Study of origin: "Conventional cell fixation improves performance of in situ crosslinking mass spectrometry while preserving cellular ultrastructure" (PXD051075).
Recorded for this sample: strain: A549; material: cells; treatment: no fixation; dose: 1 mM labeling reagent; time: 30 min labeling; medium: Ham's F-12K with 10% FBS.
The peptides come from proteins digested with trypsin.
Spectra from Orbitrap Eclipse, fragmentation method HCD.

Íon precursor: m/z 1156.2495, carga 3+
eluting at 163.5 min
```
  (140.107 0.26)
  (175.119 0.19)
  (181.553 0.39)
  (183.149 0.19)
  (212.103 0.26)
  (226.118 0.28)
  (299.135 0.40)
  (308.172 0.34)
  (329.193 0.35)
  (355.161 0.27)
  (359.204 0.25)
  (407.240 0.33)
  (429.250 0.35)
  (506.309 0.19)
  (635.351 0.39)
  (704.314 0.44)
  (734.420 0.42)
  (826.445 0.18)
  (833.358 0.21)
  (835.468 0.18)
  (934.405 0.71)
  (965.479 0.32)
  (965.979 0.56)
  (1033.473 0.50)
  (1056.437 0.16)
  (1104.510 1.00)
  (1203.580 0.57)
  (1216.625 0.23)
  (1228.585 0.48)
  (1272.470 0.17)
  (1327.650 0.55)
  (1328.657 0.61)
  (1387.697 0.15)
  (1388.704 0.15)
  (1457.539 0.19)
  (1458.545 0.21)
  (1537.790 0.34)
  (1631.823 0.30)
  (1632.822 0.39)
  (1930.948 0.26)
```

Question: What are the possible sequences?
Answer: GLHVVEVTYDDVPIPNSPFK[Propionyl]VAVTEGC[Carbamidomethyl]QPSR
Posterior probability: 0.90
Other candidates: -

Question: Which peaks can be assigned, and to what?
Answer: y1 = 175.12 | internal-PN = 212.10 | internal-QP = 226.12 | internal-PNS = 299.14 | b3 = 308.17 | y3 = 359.20 | b4 = 407.24 | internal-PFK[Propionyl] = 429.25 | b5 = 506.31 | b6 = 635.35 | y6 = 704.31 | b7 = 734.42 | y7 = 833.36 | b8 = 835.47 | y8 = 934.41 | y17(2+) = 965.48 | y17(2+) isotope = 965.98 | y9 = 1033.47 | y10 = 1104.51 | y11 = 1203.58 | b11 = 1228.59 | b12 = 1327.65 | b12 isotope = 1328.66 | y12 = 1387.70 | y12 isotope = 1388.70 | b14 = 1537.79 | y14 = 1631.82 | y14 isotope = 1632.82

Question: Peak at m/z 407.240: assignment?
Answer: m/z: 407.240 | Ion: b4 | Description: the first 4 residues (GLHV), charge 1+

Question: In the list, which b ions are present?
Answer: b3, b4, b5, b6, b7, b8, b11, b12 and b14.